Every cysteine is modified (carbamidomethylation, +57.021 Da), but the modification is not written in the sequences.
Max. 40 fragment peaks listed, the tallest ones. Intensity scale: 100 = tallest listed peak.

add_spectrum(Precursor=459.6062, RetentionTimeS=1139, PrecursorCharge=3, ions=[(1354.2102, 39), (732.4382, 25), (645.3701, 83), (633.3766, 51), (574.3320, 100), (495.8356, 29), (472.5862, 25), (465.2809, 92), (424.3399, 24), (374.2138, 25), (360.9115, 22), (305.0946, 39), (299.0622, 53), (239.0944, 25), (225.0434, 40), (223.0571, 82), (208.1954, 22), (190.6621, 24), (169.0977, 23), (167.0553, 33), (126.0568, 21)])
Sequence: KPAPAPAVASLQAR [90%]
PTMs: none; Elemental formula: C61H105N19O17; Monoisotopic mass: 1375.7936 Da; Precursor error: +2.3 ppm; Cleavages seen: 5 of 13; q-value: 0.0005; Protein match: Myosin-1 (SMACR_05008, A0A8S8ZZM2); Taxon: Sordaria macrospora; Order taken from the database: K1-A5, P6-A7, S10-L11, Q12-R14
Matched peaks: 574.33 y5, 465.28 b5, 645.37 y6, 633.38 b7, 732.44 b8, 374.21 y3, 169.10 PA internal

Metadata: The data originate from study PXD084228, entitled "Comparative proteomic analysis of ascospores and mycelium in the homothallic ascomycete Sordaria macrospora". Sample from Sordaria macrospora. Sample conditions: genotype: wild type; medium: SWG medium. Protease for the digest: trypsin. Run on Q Exactive HF, fragmented with HCD.